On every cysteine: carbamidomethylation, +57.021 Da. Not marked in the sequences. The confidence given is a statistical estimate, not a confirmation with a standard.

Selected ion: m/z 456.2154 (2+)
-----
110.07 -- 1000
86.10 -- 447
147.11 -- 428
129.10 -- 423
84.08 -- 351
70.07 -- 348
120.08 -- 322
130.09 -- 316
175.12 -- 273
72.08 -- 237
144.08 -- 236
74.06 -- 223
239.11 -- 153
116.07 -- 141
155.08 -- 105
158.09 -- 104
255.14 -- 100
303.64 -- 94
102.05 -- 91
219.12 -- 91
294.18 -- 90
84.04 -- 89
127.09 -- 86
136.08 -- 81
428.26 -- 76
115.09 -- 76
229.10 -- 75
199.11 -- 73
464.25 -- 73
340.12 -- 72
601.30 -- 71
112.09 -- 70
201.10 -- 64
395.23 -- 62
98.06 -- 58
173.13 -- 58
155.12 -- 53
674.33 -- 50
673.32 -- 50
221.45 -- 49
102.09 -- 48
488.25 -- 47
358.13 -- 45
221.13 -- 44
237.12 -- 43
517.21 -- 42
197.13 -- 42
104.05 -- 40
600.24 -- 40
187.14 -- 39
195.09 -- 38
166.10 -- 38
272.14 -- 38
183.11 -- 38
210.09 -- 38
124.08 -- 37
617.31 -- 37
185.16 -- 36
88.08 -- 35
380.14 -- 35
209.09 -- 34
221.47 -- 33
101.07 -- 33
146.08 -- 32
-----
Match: HTYDTFK
Estimated confidence: 0.98
Not ruled out: none in contention
Chemical formula: C42H58N10O13 | Calculated mass: 910.4185 Da | Intensity explained: 46% | Residues whose order the peaks leave open: H1-T2, Y3-D4
Ions assigned: 74.06 = immonium T; 84.08 = immonium K-NH3; 110.07 = immonium H; 120.08 = immonium F; 129.10 = y1-H2O; 130.09 = y1-NH3; 136.08 = immonium Y; 147.11 = y1; 239.11 = b2; 294.18 = y2; 380.14 = TYD internal; 395.23 = y3; 517.21 = b4; 600.24 = b5-H2O; 673.32 = y5

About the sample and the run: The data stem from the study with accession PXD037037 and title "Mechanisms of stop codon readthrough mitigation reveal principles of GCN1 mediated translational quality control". Species in the dataset: Caenorhabditis elegans and Homo sapiens. The proteins underwent trypsin digestion. Setup: Q Exactive HF, HCD.